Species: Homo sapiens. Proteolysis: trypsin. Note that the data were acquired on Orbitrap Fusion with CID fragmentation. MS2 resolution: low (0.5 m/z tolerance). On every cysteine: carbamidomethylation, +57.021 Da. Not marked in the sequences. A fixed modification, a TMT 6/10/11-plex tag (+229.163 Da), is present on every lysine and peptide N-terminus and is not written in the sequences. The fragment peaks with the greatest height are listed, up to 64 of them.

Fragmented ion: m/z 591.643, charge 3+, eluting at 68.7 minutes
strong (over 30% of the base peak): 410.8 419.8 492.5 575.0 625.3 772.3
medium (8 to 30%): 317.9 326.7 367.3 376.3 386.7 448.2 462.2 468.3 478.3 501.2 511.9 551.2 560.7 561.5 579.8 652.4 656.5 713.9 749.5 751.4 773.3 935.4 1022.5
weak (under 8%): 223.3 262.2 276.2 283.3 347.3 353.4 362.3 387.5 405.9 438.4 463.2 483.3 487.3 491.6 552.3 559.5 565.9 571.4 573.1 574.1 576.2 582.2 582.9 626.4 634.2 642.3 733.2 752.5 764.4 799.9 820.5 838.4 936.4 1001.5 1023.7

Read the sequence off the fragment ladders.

The precursor ion at m/z 591.643 carries charge 3+, so its neutral mass is 1771.907 Da.

y series, C-terminal residue first, counted from water plus a proton (19.018):
y ion 347.3: +328.3 = a gap (residues unknown)
y ion 462.2: +114.9 = D
y ion 625.3: +163.1 = Y
y ion 772.3: +147.0 = F
y ion 935.4: +163.1 = Y
y ion 1022.5: +87.1 = S
Gap between the last y ion and the whole peptide (MH+): 750.4 = a gap (residues unknown)

b-ion series, N-terminus onward, starting at 1.007 (a proton):
b1 367.3: +366.3 = H with the terminal +229.16
b2 438.4: +71.1 = A
b3 551.2: +112.8 = L/I
b4 652.4: +101.2 = T
b5 751.4: +99.0 = V
b6 838.4: +87.0 = S
b7 1001.5: +163.1 = Y

So far the sequence reads HALTVSYFYD[328.3], with masses in place of the unread parts. Leu and Ile weigh the same, so both are written L.

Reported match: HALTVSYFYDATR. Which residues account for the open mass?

328.3 = ATR (calculated 328.186)
Whole peptide: calculated 1771.910 Da, measured 1771.907.

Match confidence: almost certain, 99%
Assignments:
- 347.3: y3
- 462.2: y4
- 625.3: y5
- 772.3: y6
- 386.7: y6^2
- 935.4: y7
- 468.3: y7^2
- 1022.5: y8
- 511.9: y8^2
- 367.3: b1
- 438.4: b2
- 551.2: b3
- 652.4: b4
- 326.7: b4^2
- 751.4: b5
- 376.3: b5^2
- 838.4: b6
- 419.8: b6^2
- 1001.5: b7
- 501.2: b7^2
- 575.0: b8^2
- 656.5: b9^2
- 713.9: b10^2
- 749.5: b11^2
- 799.9: b12^2
- 820.5: b6-18
- 410.8: b6-18^2
- 492.5: b7-18^2
- 463.2: y4 13C
- 552.3: b3 13C
- 626.4: y5 13C
- 752.5: b5 13C
- 773.3: y6 13C
- 936.4: y7 13C
- 1023.7: y8 13C